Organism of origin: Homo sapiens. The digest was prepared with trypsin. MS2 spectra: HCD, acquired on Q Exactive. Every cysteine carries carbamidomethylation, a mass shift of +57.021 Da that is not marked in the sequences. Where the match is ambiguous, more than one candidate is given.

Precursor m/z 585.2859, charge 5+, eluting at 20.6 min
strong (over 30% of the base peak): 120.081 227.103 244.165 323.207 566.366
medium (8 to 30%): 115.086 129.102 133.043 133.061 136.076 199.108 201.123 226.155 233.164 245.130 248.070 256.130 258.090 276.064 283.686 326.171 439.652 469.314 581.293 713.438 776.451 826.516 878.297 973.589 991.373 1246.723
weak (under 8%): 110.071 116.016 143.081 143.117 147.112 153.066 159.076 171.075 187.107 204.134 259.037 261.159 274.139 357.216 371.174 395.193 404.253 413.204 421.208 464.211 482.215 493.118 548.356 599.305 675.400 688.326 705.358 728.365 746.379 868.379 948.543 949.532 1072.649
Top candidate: DCGCKPCICTVPEVSSVFIFPPKPK (confidence 99%)
PTMs: only the fixed ones; Formula: C129H204N32O37S4; Precursor error: -0.6 ppm; Matched intensity: 78%; Bond coverage: 13 of 24; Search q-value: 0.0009
Assignments: 566.37 y5; 120.08 F immonium; 323.21 int PPK; 227.10 int PE; 244.17 y2; 226.16 y2-H2O; 129.10 y1-H2O; 713.44 y6; 199.11 int PE-CO; 276.06 b2; 326.17 int VPE; 469.31 y4; 878.30 b7; 973.59 y8; 256.13 int VSS-H2O; 991.37 b8; 133.04 C(cam) immonium; 258.09 int PC; 233.16 int FI-CO; 245.13 int FP; 283.69 y5^2; 826.52 y7; 201.12 int TV; 248.07 a2; 1246.72 y11; 439.65 b7^2; 261.16 int FI; 421.21 int SSVF; 599.31 int PEVSSV; 493.12 b4; 147.11 y1; 371.17 int PCI; 274.14 int VSS; 413.20 int PEVS; 187.11 int VS; 1072.65 y9; 357.22 y6^2